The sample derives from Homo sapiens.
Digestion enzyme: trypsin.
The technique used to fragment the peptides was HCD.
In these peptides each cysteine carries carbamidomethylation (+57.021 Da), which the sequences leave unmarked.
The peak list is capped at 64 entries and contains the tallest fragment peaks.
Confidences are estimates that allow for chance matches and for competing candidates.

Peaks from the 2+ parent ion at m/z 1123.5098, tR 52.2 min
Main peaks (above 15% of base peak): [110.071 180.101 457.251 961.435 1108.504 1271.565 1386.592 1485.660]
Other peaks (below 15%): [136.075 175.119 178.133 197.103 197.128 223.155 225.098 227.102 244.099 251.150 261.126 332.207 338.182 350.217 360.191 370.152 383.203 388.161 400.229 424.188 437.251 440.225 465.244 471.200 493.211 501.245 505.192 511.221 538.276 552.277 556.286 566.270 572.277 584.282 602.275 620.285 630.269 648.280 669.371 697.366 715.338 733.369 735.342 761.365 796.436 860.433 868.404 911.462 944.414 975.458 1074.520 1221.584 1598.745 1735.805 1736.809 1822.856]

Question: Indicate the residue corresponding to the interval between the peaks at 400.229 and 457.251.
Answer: That is a gap of 57.022, so it matches glycine (G) (residue mass 57.021).

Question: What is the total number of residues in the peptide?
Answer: The peptide has 18 residues.

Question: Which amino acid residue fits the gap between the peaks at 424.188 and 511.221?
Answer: The spacing of 87.033 matches serine (S), whose residue mass is 87.032.

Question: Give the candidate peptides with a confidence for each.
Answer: IM[Oxidation]YSHLVDYFPEYDGPQR - very high, 99%

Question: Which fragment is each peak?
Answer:
mz,ion
175.119,y1
400.229,y3
457.251,y4
572.277,y5
735.342,y6
961.435,y8
1108.504,y9
1271.565,y10
1386.592,y11
1485.660,y12
1598.745,y13
1735.805,y14
868.404,y14++
261.126,b2
424.188,b3
511.221,b4
648.280,b5
761.365,b6
860.433,b7
975.458,b8
383.203,y3-NH3
440.225,y4-NH3
944.414,y8-NH3
197.128,b2-CH4SO
360.191,b3-CH4SO
493.211,b4-H2O
584.282,b5-CH4SO
630.269,b5-H2O
697.366,b6-CH4SO
796.436,b7-CH4SO
911.462,b8-CH4SO
1074.520,b9-CH4SO
1221.584,b10-CH4SO
620.285,a5
733.369,a6
197.103,int(SH-CO)
223.155,int(HL-CO)
225.098,int(SH)
227.102,int(PE)
251.150,int(HL)
338.182,int(SHL)
350.217,int(HLV)
370.152,int(YSH-H2O)
388.161,int(YSH)
437.251,int(SHLV)
465.244,int(HLVD)
501.245,int(YSHL)
505.192,int(PEYD)
110.071,immonium H
136.075,immonium Y
1736.809,y14 M+1

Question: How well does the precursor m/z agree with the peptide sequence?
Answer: Expected m/z 1123.5148; deviation -4.4 ppm.

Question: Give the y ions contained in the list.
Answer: y1, y3, y4, y5, y6, y8, y9, y10, y11, y12, y13 and y14.

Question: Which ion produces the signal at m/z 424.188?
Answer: The annotation at m/z 424.188 is b3, which stands for the first 3 residues (IMY), charge 1+.

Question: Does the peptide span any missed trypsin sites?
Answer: Zero.